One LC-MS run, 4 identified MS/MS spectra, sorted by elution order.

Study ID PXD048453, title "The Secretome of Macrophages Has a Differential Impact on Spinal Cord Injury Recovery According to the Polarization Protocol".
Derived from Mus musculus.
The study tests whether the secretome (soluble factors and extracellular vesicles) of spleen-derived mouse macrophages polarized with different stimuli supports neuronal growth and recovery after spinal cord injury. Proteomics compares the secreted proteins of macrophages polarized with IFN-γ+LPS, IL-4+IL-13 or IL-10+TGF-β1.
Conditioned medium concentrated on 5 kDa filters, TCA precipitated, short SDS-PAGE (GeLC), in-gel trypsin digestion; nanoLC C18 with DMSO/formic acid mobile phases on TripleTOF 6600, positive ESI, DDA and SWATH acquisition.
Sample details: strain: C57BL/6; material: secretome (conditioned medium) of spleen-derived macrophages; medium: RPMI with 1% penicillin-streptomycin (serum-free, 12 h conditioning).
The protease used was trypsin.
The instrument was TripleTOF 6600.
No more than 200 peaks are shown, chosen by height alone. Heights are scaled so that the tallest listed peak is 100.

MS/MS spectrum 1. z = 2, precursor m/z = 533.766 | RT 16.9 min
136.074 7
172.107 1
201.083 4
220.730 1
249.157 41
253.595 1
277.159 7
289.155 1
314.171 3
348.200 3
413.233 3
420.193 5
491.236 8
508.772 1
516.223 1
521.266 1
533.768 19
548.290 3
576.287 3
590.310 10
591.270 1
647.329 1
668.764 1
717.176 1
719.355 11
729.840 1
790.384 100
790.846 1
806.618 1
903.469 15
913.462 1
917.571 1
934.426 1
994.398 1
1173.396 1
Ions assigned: 136.074 -> imm. Y, 249.157 -> a2, 277.159 -> b2, 348.200 -> y4, 533.768 -> parent^2, 719.355 -> b6, 790.384 -> y8, 903.469 -> y9
Putative IDs:
  YLIEPCGSGK, strong

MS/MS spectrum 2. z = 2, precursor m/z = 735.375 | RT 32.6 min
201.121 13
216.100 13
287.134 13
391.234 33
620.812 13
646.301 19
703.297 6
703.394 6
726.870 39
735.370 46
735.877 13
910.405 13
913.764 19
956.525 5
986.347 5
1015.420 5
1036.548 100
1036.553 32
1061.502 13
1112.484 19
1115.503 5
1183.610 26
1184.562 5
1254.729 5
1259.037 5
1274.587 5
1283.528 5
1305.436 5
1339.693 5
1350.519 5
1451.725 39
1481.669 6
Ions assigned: 216.100 -> b2, 287.134 -> b3, 391.234 -> y3, 726.870 -> parent-NH3^2, 735.370 -> parent^2, 735.877 -> parent^2+i, 1036.548 -> y9, 1061.502 -> b10-H2O, 1183.610 -> y10
Putative IDs:
  QSAFPFESGKPFK, strong

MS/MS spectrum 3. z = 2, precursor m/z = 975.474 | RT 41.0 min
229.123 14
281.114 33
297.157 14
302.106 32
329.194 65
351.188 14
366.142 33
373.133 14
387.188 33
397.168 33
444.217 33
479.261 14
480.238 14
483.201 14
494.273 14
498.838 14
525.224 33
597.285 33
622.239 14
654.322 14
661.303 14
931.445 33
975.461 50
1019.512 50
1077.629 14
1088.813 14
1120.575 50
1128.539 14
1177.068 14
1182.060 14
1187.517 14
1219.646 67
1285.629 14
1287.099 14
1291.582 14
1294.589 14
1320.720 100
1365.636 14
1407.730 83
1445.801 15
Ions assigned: 229.123 -> internal DI, 302.106 -> b3, 329.194 -> y3, 397.168 -> b4-H2O, 444.217 -> y4, 525.224 -> b5-H2O, 931.445 -> b9, 1019.512 -> y9, 1120.575 -> y10, 1219.646 -> y11, 1320.720 -> y12, 1407.730 -> y13
Putative IDs:
  EGDIQSTVTYDLALDPGR, strong

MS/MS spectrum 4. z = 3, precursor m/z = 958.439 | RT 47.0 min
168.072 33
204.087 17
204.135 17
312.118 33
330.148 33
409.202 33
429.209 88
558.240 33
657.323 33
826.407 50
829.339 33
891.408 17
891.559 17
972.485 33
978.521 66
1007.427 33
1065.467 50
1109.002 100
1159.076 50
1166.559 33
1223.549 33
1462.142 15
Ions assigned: 312.118 -> b3-H2O, 330.148 -> b3, 429.209 -> b4, 558.240 -> b5, 657.323 -> b6, 826.407 -> y14^2, 891.408 -> y22^3, 972.485 -> y16^2, 978.521 -> y8, 1065.467 -> b18^2, 1109.002 -> b19^2, 1166.559 -> y10
Putative IDs:
  NSQVEVSWEYPDSWSTPHSYFSLK, strong